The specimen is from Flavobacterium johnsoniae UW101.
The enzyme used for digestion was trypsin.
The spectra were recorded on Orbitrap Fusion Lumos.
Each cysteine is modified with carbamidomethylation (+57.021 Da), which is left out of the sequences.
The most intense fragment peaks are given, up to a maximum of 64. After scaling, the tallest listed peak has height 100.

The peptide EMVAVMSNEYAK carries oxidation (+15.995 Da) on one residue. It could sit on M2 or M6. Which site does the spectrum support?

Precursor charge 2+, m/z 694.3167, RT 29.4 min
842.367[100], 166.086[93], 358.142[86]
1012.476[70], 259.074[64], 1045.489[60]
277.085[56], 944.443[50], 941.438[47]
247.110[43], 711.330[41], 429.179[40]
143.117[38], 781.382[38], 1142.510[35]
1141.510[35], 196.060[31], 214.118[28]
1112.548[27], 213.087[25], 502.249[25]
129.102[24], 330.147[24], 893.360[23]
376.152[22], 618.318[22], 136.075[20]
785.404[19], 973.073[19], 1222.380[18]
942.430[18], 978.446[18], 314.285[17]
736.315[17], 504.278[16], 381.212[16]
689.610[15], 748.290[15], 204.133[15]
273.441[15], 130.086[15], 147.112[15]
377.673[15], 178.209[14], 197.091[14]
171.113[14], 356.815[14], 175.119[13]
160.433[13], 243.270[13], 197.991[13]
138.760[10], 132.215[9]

Ion evidence (b2 at 277.085, y7 at 842.367 and y9 at 1012.476) fits M2, not M6. EM[+15.9949]VAVMSNEYAK, modified at M2.

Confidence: 0.90
Interpreted peaks:
147.112  y1
381.212  y3
711.330  y6
842.367  y7
941.438  y8
1012.476  y9
277.085  b2
376.152  b3
129.102  y1-H2O
130.086  y1-NH3
213.087  b2-CH4SO
259.074  b2-H2O
358.142  b3-H2O
429.179  b4-H2O
136.075  imm. Y
Another precursor seems to contribute: VNETYYNSIER, charge 2, m/z 694.32; its peaks: y1 175.119, b2 214.118, y4 504.278, y5 618.318, y6 781.382, y7 944.443, y8 1045.489